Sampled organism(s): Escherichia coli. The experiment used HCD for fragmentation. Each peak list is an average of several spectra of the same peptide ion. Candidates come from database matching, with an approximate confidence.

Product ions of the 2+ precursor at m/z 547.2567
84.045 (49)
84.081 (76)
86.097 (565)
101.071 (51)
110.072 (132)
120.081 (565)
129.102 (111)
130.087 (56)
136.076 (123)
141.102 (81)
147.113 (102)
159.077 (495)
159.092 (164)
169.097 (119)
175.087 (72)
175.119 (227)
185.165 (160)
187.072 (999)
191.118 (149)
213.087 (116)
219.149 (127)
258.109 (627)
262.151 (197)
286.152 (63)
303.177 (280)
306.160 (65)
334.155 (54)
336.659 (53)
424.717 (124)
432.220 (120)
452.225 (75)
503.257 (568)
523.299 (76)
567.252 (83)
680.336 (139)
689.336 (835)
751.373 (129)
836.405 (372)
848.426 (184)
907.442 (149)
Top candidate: DAAFWAEQR
P(correct): 99%
Close rivals: none
Modified residues: none
Chemical formula: C49H68N14O15
Theoretical neutral mass: 1092.4989 Da
Bonds covered: 7 of 8
Source protein: Enterobactin synthase component F (entF, P11454)
Organism: Escherichia coli
Residues the ladder does not order: D1-A2
Marked peaks: {"175.119": "y1+", "303.177": "y2+", "432.220": "y3+", "503.257": "y4+", "689.336": "y5+", "836.405": "y6+", "907.442": "y7+", "187.072": "b2+", "258.109": "b3+", "286.152": "y2-NH3+", "336.659": "y5-NH3++", "159.077": "a2+", "306.160": "internal FW-CO", "334.155": "internal FW", "84.045": "imm E-H2O", "101.071": "imm Q", "120.081": "imm F", "159.092": "imm W"}